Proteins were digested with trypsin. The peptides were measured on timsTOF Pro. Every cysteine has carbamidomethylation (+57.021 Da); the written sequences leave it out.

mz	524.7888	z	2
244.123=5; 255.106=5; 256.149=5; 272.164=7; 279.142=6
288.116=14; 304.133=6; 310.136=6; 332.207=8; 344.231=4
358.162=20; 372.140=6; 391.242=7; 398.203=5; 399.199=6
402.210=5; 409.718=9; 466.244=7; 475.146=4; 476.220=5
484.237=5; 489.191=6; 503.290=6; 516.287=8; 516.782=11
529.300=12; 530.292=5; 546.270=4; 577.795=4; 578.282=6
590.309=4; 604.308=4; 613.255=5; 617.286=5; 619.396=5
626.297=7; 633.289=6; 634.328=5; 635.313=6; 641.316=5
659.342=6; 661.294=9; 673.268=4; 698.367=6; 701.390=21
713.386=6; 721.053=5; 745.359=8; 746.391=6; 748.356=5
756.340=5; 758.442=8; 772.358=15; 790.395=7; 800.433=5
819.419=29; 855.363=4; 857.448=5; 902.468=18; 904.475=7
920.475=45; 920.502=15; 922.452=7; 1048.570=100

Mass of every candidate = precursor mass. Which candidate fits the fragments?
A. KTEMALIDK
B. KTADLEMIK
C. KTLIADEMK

KTADLEMIK, choice B.

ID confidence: confident, 99%
Peak labels:
* 1048.570 = precursor
* 920.475 = y8
* 819.419 = y7
* 358.162 = internal DLE
* 902.468 = b8
* 772.358 = b7-NH3
* 529.300 = b5
* 391.242 = y3
* 398.203 = b4-H2O
* 641.316 = b6-NH3
* 256.149 = b5-H2O²⁺